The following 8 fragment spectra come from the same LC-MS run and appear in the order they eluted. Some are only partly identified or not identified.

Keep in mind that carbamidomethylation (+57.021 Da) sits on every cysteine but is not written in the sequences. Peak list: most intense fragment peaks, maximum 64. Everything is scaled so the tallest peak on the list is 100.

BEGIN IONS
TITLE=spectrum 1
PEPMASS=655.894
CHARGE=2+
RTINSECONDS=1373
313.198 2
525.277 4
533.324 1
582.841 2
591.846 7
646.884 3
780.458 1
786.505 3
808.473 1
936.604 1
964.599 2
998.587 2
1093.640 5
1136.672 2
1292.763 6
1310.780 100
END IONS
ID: not identified

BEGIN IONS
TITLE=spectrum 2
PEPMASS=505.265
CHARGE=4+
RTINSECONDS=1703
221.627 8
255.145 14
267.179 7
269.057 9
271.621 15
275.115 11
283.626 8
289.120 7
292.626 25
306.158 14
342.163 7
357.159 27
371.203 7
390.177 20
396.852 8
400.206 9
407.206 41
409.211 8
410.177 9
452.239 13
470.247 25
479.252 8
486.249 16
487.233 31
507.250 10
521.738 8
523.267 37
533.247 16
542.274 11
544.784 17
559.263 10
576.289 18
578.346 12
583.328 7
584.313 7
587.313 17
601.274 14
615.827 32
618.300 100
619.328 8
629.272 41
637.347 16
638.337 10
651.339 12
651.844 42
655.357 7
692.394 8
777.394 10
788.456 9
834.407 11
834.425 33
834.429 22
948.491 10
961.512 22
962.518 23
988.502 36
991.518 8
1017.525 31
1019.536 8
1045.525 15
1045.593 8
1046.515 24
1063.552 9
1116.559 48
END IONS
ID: GKPCVILHGGPGGAVNPTMR
How sure: 99%
Lower-ranked matches: none in contention
Mods: only the fixed ones | Calculated mass: 2017.0350 Da | Bonds covered: 10 of 19 | Taxon: Caulobacter vibrioides
Assigned peaks: {"306.158": "y2", "357.159": "internal PCV", "390.177": "y3-NH3", "407.206": "y3", "486.249": "y4-H2O", "487.233": "y4-NH3", "542.274": "b5", "583.328": "internal PCVIL", "587.313": "b12 2+", "601.274": "y5-NH3", "615.827": "b13 2+", "618.300": "y5", "637.347": "b6-H2O", "638.337": "b6-NH3", "651.339": "b14 2+", "655.357": "b6", "962.518": "b9", "1019.536": "b10"}

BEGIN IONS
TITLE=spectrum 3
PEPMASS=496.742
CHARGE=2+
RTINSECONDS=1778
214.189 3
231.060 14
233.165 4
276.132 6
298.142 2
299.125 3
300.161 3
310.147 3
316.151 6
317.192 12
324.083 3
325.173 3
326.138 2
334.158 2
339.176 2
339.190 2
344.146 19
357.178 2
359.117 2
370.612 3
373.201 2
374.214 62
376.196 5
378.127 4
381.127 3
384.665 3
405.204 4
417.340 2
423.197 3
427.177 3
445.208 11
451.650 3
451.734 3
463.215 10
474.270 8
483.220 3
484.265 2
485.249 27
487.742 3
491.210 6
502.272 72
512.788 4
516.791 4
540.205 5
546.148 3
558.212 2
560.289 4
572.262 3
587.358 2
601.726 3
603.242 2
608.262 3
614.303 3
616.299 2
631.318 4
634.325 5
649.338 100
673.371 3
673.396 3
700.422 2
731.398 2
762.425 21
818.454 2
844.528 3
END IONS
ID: unidentified

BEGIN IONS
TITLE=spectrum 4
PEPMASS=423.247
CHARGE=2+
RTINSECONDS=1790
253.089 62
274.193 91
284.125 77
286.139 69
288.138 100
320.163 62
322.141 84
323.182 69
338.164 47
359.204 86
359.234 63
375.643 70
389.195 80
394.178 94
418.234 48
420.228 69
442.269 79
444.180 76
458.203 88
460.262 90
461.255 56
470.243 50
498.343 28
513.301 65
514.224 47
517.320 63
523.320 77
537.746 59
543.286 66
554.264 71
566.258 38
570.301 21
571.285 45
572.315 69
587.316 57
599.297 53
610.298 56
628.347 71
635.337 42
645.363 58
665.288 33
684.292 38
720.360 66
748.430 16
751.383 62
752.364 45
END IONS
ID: not identified

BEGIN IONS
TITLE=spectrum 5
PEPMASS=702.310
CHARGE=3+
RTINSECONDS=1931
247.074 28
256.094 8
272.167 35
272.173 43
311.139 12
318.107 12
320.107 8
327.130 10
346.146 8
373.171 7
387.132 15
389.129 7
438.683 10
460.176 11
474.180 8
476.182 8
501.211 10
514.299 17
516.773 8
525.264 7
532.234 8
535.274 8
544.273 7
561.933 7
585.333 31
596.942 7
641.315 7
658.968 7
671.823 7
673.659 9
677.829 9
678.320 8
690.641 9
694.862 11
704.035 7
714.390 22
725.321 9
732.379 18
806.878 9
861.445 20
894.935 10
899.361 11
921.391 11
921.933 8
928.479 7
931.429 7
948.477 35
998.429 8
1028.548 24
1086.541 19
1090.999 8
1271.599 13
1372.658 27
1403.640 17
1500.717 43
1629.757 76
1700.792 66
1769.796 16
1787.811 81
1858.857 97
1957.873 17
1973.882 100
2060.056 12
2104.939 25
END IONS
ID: MDASAEQTDAHSFEALEPR
How sure: 99%
Lower-ranked matches: none in contention
Mods: none | Calculated mass: 2103.9167 Da | Bonds covered: 14 of 18 | Taxon: Caulobacter vibrioides
Assigned peaks: {"247.074": "b2", "272.173": "y2", "318.107": "b3", "387.132": "b4-H2O", "474.180": "internal EQTD", "476.182": "b5", "501.211": "internal HSFE", "514.299": "y4", "585.333": "y5", "677.829": "y12-H2O 2+", "678.320": "y12-NH3 2+", "714.390": "y6", "806.878": "y14-NH3 2+", "861.445": "y7", "948.477": "y8", "1271.599": "y11", "1372.658": "y12", "1500.717": "y13", "1629.757": "y14", "1700.792": "y15", "1769.796": "y16-H2O", "1787.811": "y16", "1858.857": "y17", "1973.882": "y18"}

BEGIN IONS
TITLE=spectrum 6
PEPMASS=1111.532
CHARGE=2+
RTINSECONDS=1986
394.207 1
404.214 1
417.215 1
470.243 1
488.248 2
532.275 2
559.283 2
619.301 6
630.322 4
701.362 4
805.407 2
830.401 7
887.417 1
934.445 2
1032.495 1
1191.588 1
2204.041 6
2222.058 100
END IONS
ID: no peptide assigned

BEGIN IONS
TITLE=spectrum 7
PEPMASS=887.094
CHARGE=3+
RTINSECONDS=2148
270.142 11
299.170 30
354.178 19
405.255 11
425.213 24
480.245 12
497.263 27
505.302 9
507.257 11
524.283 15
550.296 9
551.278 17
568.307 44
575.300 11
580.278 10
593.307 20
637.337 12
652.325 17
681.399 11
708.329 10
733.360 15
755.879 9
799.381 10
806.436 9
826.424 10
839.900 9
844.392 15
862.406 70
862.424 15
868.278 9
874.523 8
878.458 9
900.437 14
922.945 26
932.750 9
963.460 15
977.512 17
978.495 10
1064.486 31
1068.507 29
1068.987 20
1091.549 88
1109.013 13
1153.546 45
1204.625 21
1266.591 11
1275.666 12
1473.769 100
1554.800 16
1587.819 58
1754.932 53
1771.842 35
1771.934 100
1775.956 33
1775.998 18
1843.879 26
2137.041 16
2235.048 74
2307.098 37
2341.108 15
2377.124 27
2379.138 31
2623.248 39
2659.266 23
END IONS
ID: GPQAAVEYGAAHGALAMTTPGDTSMVR
How sure: 90%
Lower-ranked matches: none in contention
Mods: none | Calculated mass: 2658.2530 Da | Bonds covered: 10 of 26 | Taxon: Caulobacter vibrioides
Assigned peaks: {"354.178": "b4", "425.213": "b5", "507.257": "b6-NH3", "524.283": "b6", "575.300": "y5-H2O", "593.307": "y5", "708.329": "y6", "839.900": "b18-H2O 2+", "844.392": "y8-H2O", "862.406": "y8", "963.460": "y9", "1109.013": "y22-H2O 2+", "1153.546": "y23 2+", "1266.591": "y12", "1843.879": "y19", "2235.048": "y22", "2377.124": "y24", "2659.266": "parent"}

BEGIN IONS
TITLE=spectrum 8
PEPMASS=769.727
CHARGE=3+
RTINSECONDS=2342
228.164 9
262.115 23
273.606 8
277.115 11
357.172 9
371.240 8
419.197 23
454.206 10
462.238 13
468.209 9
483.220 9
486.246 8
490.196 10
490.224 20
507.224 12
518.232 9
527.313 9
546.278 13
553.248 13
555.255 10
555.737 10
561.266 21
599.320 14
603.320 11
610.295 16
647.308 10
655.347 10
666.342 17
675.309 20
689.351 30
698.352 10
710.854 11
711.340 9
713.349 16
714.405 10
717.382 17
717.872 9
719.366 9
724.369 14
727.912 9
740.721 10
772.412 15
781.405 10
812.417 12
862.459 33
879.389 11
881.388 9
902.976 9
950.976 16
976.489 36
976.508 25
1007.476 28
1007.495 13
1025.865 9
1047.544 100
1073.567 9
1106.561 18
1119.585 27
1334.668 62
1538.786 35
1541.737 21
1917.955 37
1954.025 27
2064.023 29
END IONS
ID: EIFNLEQVEVVKGPDSAYGGR
How sure: 90%
Lower-ranked matches: none in contention
Mods: none | Calculated mass: 2306.1543 Da | Bonds covered: 9 of 20 | Taxon: Caulobacter vibrioides
Assigned peaks: {"599.320": "b5-H2O", "603.320": "y12 2+", "610.295": "y6", "717.382": "y14 2+", "781.405": "y15 2+", "879.389": "y9", "950.976": "y18-NH3 2+", "1007.495": "y10", "1106.561": "y11", "1334.668": "y13", "1917.955": "y18"}

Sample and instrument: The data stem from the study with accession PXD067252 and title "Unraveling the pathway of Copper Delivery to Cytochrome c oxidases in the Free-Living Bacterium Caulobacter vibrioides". Sample origin: Caulobacter vibrioides NA1000. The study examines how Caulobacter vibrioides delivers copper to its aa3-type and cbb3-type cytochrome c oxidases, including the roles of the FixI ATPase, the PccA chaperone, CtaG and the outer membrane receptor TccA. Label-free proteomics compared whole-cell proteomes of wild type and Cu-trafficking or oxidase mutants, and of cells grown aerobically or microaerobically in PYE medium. The sample: strain: NA1000; material: whole cells. Digest: trypsin. These spectra were measured on timsTOF Pro.